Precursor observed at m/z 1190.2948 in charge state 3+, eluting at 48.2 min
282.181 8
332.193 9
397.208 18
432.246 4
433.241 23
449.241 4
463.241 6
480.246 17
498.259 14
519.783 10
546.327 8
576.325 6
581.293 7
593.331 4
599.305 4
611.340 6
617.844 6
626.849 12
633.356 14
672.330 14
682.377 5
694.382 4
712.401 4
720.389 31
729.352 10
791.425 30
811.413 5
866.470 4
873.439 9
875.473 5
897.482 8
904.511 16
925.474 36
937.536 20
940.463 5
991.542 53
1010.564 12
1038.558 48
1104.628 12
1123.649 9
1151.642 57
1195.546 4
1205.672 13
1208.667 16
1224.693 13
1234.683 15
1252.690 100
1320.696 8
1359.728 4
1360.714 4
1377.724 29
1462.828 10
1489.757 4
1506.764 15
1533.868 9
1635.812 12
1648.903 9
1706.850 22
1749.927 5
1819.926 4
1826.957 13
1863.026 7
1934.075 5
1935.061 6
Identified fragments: y3 332.193, y4 433.241, y5 546.327, y6 633.356, y7 720.389, y8 791.425, y9 904.511, y10 991.542, y11 1104.628, y12 1205.672, y13 1320.696, y14 1377.724, y15 1506.764, y16 1635.812, y17 1706.850, y18 1819.926, b5 672.330, b6 729.352, b8 925.474, b8 2+ 463.241, b9 1038.558, b9 2+ 519.783, b10 1151.642, b10 2+ 576.325, b11 1252.690, b11 2+ 626.849, b13 1462.828, b14 1533.868, b15 1648.903, b16 1749.927, b16 2+ 875.473, b17 1863.026, b18 1934.075, b11-H2O 1234.683, b11-H2O 2+ 617.844, b16-H2O 2+ 866.470, a8 897.482, a9 1010.564, a10 1123.649, a11 1224.693, int(PLA) 282.181, int(PLAD) 397.208, int(PLADT) 498.259, int(PLADTI) 611.340
Interpretation: (cam)-SLREEGPVILTPLADTIAEEGDTISLASSITNAK (tentative) or SLRE(cam)EGPVILTPLADTIAEEGDTISLASSITNAK (doubtful) or SLREE(cam)GPVILTPLADTIAEEGDTISLASSITNAK (doubtful)
These differ only in where the modification sits.

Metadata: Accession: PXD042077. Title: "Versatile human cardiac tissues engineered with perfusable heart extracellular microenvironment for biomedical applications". The sample comes from Sus scrofa domesticus. Sample details: material: decellularized heart extracellular matrix hydrogel. Enzyme used for proteolysis: trypsin. Measured on Q Exactive HF (HCD).